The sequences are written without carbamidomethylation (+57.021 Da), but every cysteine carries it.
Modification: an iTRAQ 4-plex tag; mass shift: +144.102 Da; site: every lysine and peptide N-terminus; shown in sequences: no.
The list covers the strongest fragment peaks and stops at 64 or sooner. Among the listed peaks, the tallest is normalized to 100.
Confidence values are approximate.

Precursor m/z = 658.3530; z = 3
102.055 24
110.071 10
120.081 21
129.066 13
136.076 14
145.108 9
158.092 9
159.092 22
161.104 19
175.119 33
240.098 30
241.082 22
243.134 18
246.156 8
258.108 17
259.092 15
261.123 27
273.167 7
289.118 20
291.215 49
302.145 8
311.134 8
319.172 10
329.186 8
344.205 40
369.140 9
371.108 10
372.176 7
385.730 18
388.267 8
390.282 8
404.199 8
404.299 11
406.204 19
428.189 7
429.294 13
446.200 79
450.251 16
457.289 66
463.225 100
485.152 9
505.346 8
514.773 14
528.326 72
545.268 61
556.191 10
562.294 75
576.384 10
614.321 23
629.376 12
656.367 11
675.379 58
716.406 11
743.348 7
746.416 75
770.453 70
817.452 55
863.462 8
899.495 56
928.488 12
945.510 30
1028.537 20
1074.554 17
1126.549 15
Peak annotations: y1 +R 175.119, y3 +GS 319.172, y4 +S 406.204, y5 +G 463.225, y6 +V 562.294, y7 +L 675.379, y8 +A 746.416, y9 +A 817.452, y10 +Q 945.510, y11 +E 1074.554, b2 +GA 273.167, b3 +A 344.205, b4 +L 457.289, b5 +A 528.326, b7 +EL 770.453, b8 +E 899.495, b9 +E 1028.537, y1-NH3 158.092, y3-NH3 302.145, y5-NH3 446.200, y6-NH3 545.268, y7-H2O(2+) 329.186, y10-NH3 928.488, a4 429.294, EQ-H2O internal 240.098, EE-H2O internal 241.082, EL internal 243.134, EQ internal 258.108, EE internal 259.092, ELE internal 372.176, imm. E 102.055, intact tag 145.108
First choice: GAALAELEEQAALVGSGSR
How sure: high, 99%
Alternatives: none close
Modifications: only the fixed ones | Monoisotopic mass: 1972.0347 Da | Precursor error: +1.2 ppm | Matched intensity: 72% | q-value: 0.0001 | Source protein: A-kinase anchor protein 4 (Akap4, Q60662) | Residues: 717-735 | Precursor neutral mass: 1972.037 Da | Cleavage: one end was not made by the enzyme

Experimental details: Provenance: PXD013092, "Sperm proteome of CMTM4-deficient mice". The sample was prepared from Mus musculus. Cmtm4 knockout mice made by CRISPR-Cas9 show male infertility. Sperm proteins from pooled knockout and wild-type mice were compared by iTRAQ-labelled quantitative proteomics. Sample conditions: material: sperm; itraq mix: Cmtm4 knockout and wild type. Cleaved with trypsin. Acquisition was done on Q Exactive.